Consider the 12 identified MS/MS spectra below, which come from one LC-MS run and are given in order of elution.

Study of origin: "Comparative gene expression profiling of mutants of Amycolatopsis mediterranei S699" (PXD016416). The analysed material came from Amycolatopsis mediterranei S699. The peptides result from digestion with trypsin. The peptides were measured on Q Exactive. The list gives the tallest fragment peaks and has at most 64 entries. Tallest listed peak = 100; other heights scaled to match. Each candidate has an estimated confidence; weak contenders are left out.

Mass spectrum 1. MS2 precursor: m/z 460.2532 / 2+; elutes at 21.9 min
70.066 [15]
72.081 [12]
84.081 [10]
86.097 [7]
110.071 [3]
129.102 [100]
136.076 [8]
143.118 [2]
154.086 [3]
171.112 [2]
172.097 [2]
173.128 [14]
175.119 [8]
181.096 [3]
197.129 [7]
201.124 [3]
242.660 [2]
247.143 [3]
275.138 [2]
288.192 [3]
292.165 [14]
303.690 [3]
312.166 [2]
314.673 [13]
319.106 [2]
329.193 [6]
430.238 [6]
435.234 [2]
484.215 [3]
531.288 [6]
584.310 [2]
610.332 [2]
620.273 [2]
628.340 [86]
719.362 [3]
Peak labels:
* 628.340 = y_6
* 70.066 = immonium P
* 292.165 = b_2
* 314.673 = y_6^2
* 84.081 = immonium K-17
* 136.076 = immonium Y
* 175.119 = y_1
* 329.193 = y_3
* 531.288 = y_5
* 430.238 = y_4
* 312.166 = y_3-17
* 275.138 = b_2-17
* 610.332 = y_6-18
What it could be:
#1 YKPTTPGR 0.99

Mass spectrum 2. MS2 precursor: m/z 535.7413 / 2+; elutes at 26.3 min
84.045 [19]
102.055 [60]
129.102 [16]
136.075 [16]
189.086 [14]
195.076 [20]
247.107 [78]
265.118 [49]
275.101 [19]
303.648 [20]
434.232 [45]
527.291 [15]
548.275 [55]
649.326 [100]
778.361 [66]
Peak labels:
* 649.326 = y_6
* 778.361 = y_7
* 102.055 = a_1
* 548.275 = y_5
* 265.118 = a_2
* 434.232 = y_4
* 84.045 = immonium E-18
* 275.101 = b_2-18
* 136.075 = immonium Y
* 189.086 = internal-ST
What it could be:
#1 EYETNSTRA 0.99

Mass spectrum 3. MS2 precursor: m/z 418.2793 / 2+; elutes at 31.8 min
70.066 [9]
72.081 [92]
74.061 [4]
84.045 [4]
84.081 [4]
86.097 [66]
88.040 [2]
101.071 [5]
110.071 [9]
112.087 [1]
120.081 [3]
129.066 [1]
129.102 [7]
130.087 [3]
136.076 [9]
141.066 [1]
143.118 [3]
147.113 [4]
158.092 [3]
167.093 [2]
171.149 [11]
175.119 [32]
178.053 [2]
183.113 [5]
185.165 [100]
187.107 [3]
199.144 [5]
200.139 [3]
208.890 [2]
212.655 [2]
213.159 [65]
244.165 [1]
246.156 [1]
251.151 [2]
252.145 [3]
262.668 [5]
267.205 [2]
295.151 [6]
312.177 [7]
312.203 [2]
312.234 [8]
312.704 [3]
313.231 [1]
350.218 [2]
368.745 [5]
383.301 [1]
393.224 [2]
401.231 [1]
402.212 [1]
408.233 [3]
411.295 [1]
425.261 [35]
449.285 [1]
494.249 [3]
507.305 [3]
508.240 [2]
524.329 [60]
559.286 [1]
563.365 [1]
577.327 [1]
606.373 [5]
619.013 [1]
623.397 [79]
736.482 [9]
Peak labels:
* 185.165 = a_2
* 72.081 = immonium V
* 623.397 = y_5
* 86.097 = immonium L/I
* 213.159 = b_2
* 524.329 = y_4
* 425.261 = y_3
* 175.119 = y_1
* 171.149 = internal-VV-28
* 110.071 = immonium H
* 736.482 = y_6
* 312.177 = y_2
* 295.151 = y_2-17
* 368.745 = y_6^2
* 199.144 = internal-VV
* 262.668 = y_4^2
* 606.373 = y_5-17
* 507.305 = y_4-17
* 158.092 = y_1-17
* 408.233 = y_3-17
* 312.203 = y_5^2
* 251.151 = internal-LH
* 350.218 = internal-VLH
* 449.285 = internal-VVLH
* 112.087 = immonium R-17
* 383.301 = a_4
* 411.295 = b_4
What it could be:
#1 VLVVLHR 0.99

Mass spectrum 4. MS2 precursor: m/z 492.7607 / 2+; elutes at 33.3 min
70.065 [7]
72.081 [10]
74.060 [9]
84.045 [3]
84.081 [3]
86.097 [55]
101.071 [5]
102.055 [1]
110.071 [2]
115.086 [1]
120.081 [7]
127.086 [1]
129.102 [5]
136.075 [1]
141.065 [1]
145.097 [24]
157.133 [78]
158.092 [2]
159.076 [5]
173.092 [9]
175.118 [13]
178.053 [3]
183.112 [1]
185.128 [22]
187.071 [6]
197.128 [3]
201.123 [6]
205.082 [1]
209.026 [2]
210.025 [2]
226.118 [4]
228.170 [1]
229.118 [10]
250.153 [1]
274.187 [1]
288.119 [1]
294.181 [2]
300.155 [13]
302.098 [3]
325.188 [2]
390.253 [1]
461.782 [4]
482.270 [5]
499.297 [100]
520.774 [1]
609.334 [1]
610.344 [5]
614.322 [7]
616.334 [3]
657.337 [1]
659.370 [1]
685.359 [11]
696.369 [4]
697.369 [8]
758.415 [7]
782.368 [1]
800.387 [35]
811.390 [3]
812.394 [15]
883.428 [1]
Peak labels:
* 499.297 = y_4
* 157.133 = a_2
* 86.097 = immonium L/I
* 800.387 = y_7
* 185.128 = b_2
* 300.155 = b_3
* 175.118 = y_1
* 685.359 = y_6
* 72.081 = immonium V
* 229.118 = internal-LD
* 70.065 = immonium P
* 614.322 = y_5
* 201.123 = internal-LD-28
* 187.071 = internal-DA
* 482.270 = y_4-17
* 159.076 = internal-DA-28
* 101.071 = immonium Q
* 226.118 = internal-PQ
* 302.098 = internal-DAD
* 84.045 = immonium Q-17
* 325.188 = internal-PQV
* 158.092 = y_1-17
* 250.153 = y_4^2
* 274.187 = y_2
What it could be:
#1 ALDADPQVR 0.99
Another precursor seems to contribute: TADSGYLTR/2 at m/z 492.24, with b_2 173.092, b_3 288.119, y_5 609.334, y_6 696.369, y_7 811.390

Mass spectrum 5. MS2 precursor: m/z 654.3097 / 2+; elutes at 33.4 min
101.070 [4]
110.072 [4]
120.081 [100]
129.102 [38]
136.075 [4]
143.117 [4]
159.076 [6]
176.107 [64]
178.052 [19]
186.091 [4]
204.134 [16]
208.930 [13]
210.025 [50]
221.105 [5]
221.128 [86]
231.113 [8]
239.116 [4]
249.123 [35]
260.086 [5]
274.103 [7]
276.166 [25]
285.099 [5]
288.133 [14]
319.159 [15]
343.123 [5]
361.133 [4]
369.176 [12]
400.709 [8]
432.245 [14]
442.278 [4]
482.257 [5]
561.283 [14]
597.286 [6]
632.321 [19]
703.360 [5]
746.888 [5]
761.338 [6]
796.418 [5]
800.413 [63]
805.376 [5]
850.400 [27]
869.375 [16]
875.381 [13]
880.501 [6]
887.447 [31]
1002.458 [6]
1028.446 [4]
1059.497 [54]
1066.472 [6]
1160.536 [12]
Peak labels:
* 120.081 = immonium F
* 221.128 = a_2
* 800.413 = y_8
* 1059.497 = y_11
* 129.102 = y_1-18
* 249.123 = b_2
* 887.447 = y_9
* 632.321 = y_6
* 204.134 = y_2
* 319.159 = y_3
* 288.133 = b_3-18
* 561.283 = y_5
* 432.245 = y_4
* 369.176 = internal-PAAE
* 1160.536 = y_12
* 400.709 = y_8^2
* 231.113 = b_2-18
* 274.103 = internal-TGD
* 1002.458 = y_10
* 597.286 = internal-PAAEID
* 159.076 = internal-TG
* 260.086 = internal-GDS
* 703.360 = y_7
* 482.257 = internal-PAAEI
* 361.133 = internal-TGDS
What it could be:
#1 FTGDSPAAEIDGK 0.99

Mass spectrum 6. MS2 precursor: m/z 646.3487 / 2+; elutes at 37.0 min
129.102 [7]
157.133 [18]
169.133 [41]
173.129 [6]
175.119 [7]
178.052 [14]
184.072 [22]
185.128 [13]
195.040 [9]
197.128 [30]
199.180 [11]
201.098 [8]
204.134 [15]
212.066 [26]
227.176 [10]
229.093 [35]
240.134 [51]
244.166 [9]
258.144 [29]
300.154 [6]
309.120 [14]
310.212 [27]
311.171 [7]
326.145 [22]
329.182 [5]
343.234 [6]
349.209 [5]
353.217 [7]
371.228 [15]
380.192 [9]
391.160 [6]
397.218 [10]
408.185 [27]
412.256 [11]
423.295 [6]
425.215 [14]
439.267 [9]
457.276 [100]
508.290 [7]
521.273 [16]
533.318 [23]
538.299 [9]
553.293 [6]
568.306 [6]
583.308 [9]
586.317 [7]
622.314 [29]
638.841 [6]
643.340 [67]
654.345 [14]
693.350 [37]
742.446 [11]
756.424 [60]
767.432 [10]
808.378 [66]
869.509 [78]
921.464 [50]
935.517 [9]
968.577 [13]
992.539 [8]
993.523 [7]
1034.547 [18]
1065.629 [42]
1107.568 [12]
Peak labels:
* 157.133 = a_2
* 654.345 = y_6
* 185.128 = b_2
* 1107.568 = y_11
* 767.432 = y_7
* 935.517 = y_9
* 583.308 = y_5
* 992.539 = y_10
* 129.102 = y_1-18
* 300.154 = b_3
* 349.209 = y_3
What it could be:
#1 LADGPALAYATTK 0.90
Another precursor seems to contribute: GSILLDAGTTTSR/2 at m/z 646.35, with y_1 175.119, b_3 258.144, b_4 371.228, y_6 622.314, y_7 693.350, y_8 808.378, y_9 921.464, y_10 1034.547

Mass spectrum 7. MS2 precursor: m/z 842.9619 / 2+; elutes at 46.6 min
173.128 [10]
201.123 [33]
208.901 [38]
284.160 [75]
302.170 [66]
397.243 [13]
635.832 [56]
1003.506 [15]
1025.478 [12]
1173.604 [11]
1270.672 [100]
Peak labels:
* 1270.672 = y_13
* 284.160 = b_3-18
* 302.170 = b_3
* 635.832 = y_13^2
* 201.123 = b_2
* 1003.506 = y_10
* 397.243 = b_4-18
* 1173.604 = y_12
* 173.128 = a_2
What it could be:
#1 TVTIPGLGSEALQGDVK 0.90

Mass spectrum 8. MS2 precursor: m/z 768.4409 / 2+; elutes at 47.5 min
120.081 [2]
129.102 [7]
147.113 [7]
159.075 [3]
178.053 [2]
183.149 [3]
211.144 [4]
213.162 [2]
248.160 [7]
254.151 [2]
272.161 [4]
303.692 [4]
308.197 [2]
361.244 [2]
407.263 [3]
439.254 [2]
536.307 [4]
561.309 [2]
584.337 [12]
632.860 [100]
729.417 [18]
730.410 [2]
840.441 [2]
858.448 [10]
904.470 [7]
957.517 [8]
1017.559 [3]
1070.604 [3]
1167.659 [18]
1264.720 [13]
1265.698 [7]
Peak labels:
* 632.860 = y_12^2
* 1167.659 = y_11
* 729.417 = y_7
* 1264.720 = y_12
* 584.337 = y_11^2
* 858.448 = y_8
* 957.517 = y_9
* 248.160 = y_2
* 147.113 = y_1
* 129.102 = y_1-18
* 536.307 = internal-PPLVE
* 211.144 = internal-LP
* 272.161 = b_3
* 159.075 = b_2
* 407.263 = internal-PPLV
* 183.149 = internal-LP-28
* 1070.604 = y_10
* 361.244 = y_3
* 439.254 = internal-PLVE
* 840.441 = y_8-18
* 308.197 = internal-LPP
* 213.162 = internal-LV
* 254.151 = b_3-18
What it could be:
#1 SALPPLVEPAAELTK 0.99

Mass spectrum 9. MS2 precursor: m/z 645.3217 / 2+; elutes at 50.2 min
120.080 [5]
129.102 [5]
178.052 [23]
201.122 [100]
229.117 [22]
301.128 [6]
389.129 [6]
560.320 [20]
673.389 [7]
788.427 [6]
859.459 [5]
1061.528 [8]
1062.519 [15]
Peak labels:
* 201.122 = a_2
* 229.117 = b_2
* 560.320 = y_4
* 1061.528 = y_9
* 389.129 = internal-SDAD
* 788.427 = y_6
* 301.128 = internal-WN
* 129.102 = y_1-18
* 859.459 = y_7
What it could be:
#1 DLSDADIWNLK 0.90

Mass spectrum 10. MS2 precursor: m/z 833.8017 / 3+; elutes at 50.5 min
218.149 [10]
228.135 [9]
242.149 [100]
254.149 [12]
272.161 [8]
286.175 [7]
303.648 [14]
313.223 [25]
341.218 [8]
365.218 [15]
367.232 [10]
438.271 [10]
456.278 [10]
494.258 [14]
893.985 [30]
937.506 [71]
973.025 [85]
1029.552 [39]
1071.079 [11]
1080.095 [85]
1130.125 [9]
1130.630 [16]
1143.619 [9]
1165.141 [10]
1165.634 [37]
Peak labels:
* 242.149 = b_3
* 973.025 = y_19^2
* 1080.095 = y_21^2
* 937.506 = y_18^2
* 1029.552 = y_20^2
* 893.985 = y_17^2
* 313.223 = a_4
* 365.218 = y_3
* 494.258 = y_4
* 254.149 = internal-AVT-18
* 1071.079 = y_21-18^2
* 1165.141 = y_23^2
* 218.149 = y_2
* 341.218 = b_4
* 272.161 = internal-AVT
* 286.175 = internal-TLA
What it could be:
#1 AVAVTLASGSVGTRPDVPTIIEFAK 0.90

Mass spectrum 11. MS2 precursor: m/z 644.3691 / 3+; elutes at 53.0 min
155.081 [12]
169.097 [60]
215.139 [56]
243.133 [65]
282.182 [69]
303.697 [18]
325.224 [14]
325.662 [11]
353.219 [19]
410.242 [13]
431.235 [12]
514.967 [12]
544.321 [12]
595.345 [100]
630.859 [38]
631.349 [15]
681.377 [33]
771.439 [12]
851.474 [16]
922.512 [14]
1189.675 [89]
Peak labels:
* 595.345 = y_13^2
* 1189.675 = y_13
* 282.182 = internal-PAL
* 243.133 = b_2
* 169.097 = internal-PA
* 215.139 = a_2
* 630.859 = y_14^2
* 681.377 = y_7
* 353.219 = internal-PALA
* 851.474 = y_9
* 922.512 = y_10
* 771.439 = y_17^2
* 544.321 = y_6
* 155.081 = internal-PG
* 431.235 = y_5
What it could be:
#1 ELFPALAPGLAAVHLAGAGR 0.90

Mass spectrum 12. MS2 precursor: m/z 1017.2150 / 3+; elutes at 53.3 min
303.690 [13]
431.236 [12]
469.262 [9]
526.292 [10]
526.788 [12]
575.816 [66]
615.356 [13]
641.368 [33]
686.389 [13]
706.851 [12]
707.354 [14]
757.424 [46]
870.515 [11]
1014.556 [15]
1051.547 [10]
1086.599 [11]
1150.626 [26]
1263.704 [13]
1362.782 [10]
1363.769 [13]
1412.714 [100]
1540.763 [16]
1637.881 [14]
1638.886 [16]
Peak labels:
* 1412.714 = y_16
* 575.816 = b_11^2
* 757.424 = y_9
* 641.368 = b_6
* 1150.626 = b_11
* 1540.763 = y_18
* 1638.886 = b_16+i
* 1014.556 = y_12
* 1637.881 = b_16
* 707.354 = y_16^2+i
* 615.356 = y_7
* 1263.704 = b_12
* 686.389 = y_8
* 706.851 = y_16^2
* 431.236 = y_5
* 870.515 = y_10
* 1362.782 = b_13
* 526.292 = b_10^2
* 1051.547 = b_10
* 469.262 = b_9^2
What it could be:
#1 RLVSANPQANVIVFGAPDDAGSIAAAIAGGAR 0.90